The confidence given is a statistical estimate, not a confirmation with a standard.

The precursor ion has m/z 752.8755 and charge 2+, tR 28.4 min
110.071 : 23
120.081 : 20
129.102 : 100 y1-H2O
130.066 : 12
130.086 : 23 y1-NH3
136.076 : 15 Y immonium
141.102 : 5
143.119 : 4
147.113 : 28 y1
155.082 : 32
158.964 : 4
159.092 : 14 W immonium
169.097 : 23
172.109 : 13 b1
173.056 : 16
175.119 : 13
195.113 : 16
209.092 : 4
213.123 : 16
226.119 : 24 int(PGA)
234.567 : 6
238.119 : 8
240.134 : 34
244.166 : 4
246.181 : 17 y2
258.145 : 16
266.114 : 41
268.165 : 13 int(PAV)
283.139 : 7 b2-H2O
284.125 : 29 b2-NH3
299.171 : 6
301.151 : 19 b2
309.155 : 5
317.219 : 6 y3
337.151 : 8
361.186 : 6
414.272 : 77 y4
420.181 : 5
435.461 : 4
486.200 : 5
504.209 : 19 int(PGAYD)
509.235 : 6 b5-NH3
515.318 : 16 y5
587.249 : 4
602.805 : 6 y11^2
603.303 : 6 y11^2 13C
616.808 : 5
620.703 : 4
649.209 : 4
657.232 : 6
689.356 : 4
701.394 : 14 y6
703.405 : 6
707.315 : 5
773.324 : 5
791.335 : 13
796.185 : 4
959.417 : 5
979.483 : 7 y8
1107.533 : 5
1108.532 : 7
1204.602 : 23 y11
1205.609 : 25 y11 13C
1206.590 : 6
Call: (carb)-KEPGAYDWTPAVK
Confidence in the match: firm, 99%
Modifications: carbamylation on the N-terminus
Elemental formula: C69H101N17O21
Theoretical neutral mass: 1503.7358 Da
Protein's organism: Homo sapiens

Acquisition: Sampled organism(s): Homo sapiens. Sample details: material: lung tissue; clinical group: adjacent non-tumor lung; method: label-free LC-MS/MS, Q Exactive, basic reversed-phase fractionation; fraction: bRPLC fraction 10. The digest was prepared with trypsin. MS2 fragmentation method: HCD.